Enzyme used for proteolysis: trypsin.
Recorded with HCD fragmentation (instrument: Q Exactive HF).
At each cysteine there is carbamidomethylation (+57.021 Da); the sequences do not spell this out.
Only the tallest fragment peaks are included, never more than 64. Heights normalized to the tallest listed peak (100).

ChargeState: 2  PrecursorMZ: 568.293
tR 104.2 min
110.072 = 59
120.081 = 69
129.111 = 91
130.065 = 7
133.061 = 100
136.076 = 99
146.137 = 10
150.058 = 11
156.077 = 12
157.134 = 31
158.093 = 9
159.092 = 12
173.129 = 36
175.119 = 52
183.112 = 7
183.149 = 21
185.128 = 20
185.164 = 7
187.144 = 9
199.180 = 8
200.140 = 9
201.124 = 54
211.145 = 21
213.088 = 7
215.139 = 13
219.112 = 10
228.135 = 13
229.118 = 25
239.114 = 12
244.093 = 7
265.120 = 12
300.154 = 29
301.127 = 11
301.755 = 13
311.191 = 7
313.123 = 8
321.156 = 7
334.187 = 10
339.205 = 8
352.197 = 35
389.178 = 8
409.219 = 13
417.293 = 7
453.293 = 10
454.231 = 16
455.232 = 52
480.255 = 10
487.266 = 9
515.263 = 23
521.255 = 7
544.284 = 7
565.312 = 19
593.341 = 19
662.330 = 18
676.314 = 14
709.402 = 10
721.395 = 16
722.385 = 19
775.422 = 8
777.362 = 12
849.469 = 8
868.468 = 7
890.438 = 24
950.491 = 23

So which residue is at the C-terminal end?
N, that is, asparagine.

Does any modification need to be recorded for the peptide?
No, none to report.

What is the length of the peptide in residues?
9 amino acid residues.

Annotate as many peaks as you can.
110.072 Imm-H; 120.081 Imm-F; 133.061 y1; 136.076 Imm-Y; 187.144 a2; 215.139 b2; 228.135 y2-H2O; 229.118 y2-NH3; 334.187 b3-H2O; 352.197 b3; 487.266 a4; 515.263 b4; 662.330 b5; 775.422 b6; 890.438 b7

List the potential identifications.
ITHYFIDLN - almost certain

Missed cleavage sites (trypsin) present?
No missed sites.

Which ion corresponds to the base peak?
For m/z 133.061, the assignment is y1: the last residue (N), charge 1+.

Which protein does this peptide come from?
Phytanoyl-CoA hydroxylase-interacting protein-like (PHYHIPL, Q96FC7), residues 80 to 88.